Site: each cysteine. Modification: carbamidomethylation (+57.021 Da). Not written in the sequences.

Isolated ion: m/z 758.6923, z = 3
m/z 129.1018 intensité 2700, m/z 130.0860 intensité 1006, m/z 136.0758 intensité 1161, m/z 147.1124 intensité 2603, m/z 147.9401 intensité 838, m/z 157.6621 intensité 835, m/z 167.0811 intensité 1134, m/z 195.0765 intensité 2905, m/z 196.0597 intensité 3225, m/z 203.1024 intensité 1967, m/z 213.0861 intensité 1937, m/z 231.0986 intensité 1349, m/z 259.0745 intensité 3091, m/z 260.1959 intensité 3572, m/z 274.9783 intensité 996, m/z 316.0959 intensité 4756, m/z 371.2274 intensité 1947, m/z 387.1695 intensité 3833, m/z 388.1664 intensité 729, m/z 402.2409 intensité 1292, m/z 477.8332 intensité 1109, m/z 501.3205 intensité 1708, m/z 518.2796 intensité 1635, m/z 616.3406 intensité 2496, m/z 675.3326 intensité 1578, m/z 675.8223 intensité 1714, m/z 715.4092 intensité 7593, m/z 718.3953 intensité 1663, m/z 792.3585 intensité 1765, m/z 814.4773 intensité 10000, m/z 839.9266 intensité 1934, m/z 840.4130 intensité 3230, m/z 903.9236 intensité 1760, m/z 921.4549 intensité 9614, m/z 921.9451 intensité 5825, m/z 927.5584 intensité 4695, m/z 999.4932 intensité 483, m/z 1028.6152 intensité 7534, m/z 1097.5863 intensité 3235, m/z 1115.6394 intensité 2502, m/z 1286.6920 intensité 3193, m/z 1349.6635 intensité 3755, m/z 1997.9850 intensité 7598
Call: EM(ox)GVYSELHDHEISIEEIK
Reliability: 0.99
Mods: oxidation on M2; Chemical formula: C98H152N24O36S; Precursor mass error: +1.3 ppm; Share of listed intensity explained: 41%; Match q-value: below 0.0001; Source protein: GMP synthase [glutamine-hydrolyzing] (guaA, P64296); Protein positions: 29-47; Taxon: Staphylococcus aureus; Order not fixed by the main ion series: E1-M2, G3-V4, Y5-L8, H9-D10, H11-I13, S14-I15
What each peak is: y1-H2O (129.1018), y1-NH3 (130.0860), Imm-Y (136.0758), y1 (147.1124), b2-CH4SO (213.0861), b2-H2O (259.0745), y2 (260.1959), b3-H2O (316.0959), y3-H2O (371.2274), y4 (518.2796), y11^2+ (675.3326), y6 (718.3953), y15^2+ (921.4549), y17^2+ (999.4932), y9 (1097.5863), y11 (1349.6635), y17 (1997.9850)

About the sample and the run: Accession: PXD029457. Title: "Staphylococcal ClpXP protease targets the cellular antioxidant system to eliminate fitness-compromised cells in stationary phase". Sample species: Staphylococcus aureus. 100 µg protein reduced (DTT), alkylated (iodoacetamide), trypsin digested, C18 cleaned; 500 ng on 50 cm PepMap C18 nanoLC, 155 min gradient; Orbitrap Fusion Lumos DDA, HCD, MS1 120k, MS2 30k. The protein sample was treated with trypsin for digestion. Tandem mass spectra were obtained on Orbitrap Fusion Lumos.